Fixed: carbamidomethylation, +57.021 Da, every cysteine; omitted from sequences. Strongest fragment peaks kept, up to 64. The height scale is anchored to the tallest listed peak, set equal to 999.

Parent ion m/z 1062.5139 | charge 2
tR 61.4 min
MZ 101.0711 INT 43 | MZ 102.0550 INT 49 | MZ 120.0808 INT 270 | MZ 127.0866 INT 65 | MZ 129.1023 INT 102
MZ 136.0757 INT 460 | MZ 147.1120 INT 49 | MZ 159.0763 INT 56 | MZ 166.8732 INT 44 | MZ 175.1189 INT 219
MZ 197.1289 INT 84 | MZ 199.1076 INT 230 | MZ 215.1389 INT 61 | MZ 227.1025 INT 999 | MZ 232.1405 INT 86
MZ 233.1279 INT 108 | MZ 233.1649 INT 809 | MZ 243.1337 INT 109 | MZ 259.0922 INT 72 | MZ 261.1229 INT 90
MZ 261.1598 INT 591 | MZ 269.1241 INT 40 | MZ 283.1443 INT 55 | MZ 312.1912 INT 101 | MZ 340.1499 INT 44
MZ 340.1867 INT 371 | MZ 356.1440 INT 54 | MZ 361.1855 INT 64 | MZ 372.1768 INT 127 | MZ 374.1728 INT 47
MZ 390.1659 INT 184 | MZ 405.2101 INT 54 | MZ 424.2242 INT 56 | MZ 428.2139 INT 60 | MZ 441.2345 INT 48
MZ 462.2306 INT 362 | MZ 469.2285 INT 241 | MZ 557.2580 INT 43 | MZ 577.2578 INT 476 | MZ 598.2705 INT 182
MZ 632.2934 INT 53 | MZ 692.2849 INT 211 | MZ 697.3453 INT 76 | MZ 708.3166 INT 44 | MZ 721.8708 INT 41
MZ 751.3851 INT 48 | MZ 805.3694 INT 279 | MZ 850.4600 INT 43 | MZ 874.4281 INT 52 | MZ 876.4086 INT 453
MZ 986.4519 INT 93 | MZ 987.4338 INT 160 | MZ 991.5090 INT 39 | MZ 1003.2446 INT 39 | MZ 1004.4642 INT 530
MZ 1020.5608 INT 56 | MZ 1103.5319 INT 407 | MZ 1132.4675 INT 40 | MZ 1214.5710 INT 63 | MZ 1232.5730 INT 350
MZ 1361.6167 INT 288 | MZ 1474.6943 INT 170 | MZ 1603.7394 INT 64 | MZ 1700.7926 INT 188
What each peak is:
m/z 227.10: internal PE
m/z 233.16: a2+
m/z 261.16: b2+
m/z 1004.46: y9+
m/z 577.26: y5+
m/z 136.08: Y immonium
m/z 876.41: y8+
m/z 1103.53: y10+
m/z 340.19: internal PEI
m/z 462.23: y4+
m/z 1232.57: y11+
m/z 1361.62: y12+
m/z 805.37: y7+
m/z 120.08: F immonium
m/z 469.23: internal PEIE
m/z 199.11: internal PE-CO
m/z 692.28: y6+
m/z 1700.79: y15+
m/z 390.17: internal YPE
m/z 598.27: internal PEIEE
m/z 1474.69: y13+
m/z 987.43: y9-NH3+
m/z 372.18: internal EIE
m/z 243.13: internal EI
m/z 233.13: internal YP-CO
m/z 986.45: y9-H2O+
m/z 261.12: internal YP
m/z 232.14: y2+
m/z 697.35: internal PEIEEV
m/z 259.09: internal EE
m/z 361.19: y3+
m/z 1603.74: y14+
m/z 1214.57: y11-H2O+
m/z 215.14: internal EI-CO
m/z 428.21: internal EVQA
m/z 424.22: b3+
m/z 874.43: b7-H2O+
m/z 102.06: E immonium
m/z 101.07: Q immonium
Putative IDs:
#1 IFYPEIEEVQALDDTERG [99%]
Elemental formula: C94H142N22O34 | Calculated mass: 2123.0059 Da | Matched intensity: 86% | Bonds covered: 15 of 17 | Source protein: Deoxyuridine 5'-triphosphate nucleotidohydrolase, mitochondrial (DUT, P33316) | Residues: 225-242 | Taxon: Homo sapiens | Neutral mass: 2123.013 Da | Residues the ladder does not order: I1-F2, R17-G18

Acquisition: Organism of origin: Homo sapiens. Sample details: clinical group: histologically normal; time: adult; material: CD4+ T cells; extract: SDS-PAGE gel protein fractionation; method: gel fractionation, LTQ Orbitrap Velos; fraction: 11. The experiment used HCD for fragmentation.